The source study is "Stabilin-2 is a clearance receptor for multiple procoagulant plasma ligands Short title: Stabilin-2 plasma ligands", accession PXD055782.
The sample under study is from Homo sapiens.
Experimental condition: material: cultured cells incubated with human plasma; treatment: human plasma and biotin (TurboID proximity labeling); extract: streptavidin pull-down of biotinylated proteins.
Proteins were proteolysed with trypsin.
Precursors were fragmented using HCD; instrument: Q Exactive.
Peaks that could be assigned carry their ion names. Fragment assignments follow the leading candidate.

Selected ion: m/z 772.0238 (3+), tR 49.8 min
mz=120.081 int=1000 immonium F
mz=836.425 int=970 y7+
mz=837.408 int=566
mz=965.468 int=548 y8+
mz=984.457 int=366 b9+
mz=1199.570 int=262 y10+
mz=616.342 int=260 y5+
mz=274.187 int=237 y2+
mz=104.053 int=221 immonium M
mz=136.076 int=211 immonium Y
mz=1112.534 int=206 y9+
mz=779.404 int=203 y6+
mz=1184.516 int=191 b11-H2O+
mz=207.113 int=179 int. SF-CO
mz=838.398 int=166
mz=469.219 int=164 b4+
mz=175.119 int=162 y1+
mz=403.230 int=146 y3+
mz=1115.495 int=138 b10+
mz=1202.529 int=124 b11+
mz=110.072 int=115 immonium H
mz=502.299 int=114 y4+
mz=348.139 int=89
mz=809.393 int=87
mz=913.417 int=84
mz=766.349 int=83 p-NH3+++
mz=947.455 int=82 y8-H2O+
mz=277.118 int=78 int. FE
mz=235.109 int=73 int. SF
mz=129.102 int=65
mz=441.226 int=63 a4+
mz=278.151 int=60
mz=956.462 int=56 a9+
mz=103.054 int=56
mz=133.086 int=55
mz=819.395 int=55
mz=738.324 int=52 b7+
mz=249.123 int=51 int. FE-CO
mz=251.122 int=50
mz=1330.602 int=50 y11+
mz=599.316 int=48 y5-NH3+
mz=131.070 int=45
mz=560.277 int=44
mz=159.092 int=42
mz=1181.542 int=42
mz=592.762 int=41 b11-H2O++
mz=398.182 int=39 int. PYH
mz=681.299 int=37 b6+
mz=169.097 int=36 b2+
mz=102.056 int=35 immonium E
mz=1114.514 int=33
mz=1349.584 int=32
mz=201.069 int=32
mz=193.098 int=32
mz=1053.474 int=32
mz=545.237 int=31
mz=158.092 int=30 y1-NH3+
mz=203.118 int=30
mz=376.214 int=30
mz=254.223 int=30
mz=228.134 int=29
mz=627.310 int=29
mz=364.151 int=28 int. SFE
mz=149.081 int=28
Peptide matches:
#1 APYHPDGVFMSFEGYNVEVR - secure, 99%
Precursor error: -1.2 ppm
Share of listed intensity explained: 78%
Bond coverage: 15 of 19
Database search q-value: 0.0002
Protein match: D-glucuronyl C5-epimerase (GLCE, O94923)
Protein positions: 166-185
Species: Homo sapiens